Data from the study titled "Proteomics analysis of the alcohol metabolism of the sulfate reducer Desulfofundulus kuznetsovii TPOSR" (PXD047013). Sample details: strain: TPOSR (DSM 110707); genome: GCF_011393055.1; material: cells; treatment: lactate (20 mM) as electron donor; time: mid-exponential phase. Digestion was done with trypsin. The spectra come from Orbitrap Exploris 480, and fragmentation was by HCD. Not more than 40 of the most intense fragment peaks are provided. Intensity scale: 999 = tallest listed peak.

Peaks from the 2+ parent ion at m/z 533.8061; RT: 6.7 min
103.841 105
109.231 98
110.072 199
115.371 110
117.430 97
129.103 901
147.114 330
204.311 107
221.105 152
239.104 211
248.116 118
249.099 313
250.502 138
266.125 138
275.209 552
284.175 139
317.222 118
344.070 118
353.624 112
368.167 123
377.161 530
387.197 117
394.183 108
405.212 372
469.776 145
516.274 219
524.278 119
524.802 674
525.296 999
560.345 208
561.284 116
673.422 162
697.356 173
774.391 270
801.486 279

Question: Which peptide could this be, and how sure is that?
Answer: QHQIAVDKK
Conf.: 0.99

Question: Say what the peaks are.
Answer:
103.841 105 ?
109.231 98 ?
110.072 199 immonium H
115.371 110 ?
117.430 97 ?
129.103 901 y1-H2O
147.114 330 y1
204.311 107 ?
221.105 152 ?
239.104 211 ?
248.116 118 b2-H2O
249.099 313 b2-NH3
250.502 138 ?
266.125 138 b2
275.209 552 y2
284.175 139 ?
317.222 118 ?
344.070 118 ?
353.624 112 ?
368.167 123 ?
377.161 530 b3-NH3
387.197 117 ?
394.183 108 b3
405.212 372 ?
469.776 145 y8 2+
516.274 219 ?
524.278 119 ?
524.802 674 parent-H2O 2+
525.296 999 parent-NH3 2+
560.345 208 y5
561.284 116 b5-NH3
673.422 162 y6
697.356 173 ?
774.391 270 b7-H2O
801.486 279 y7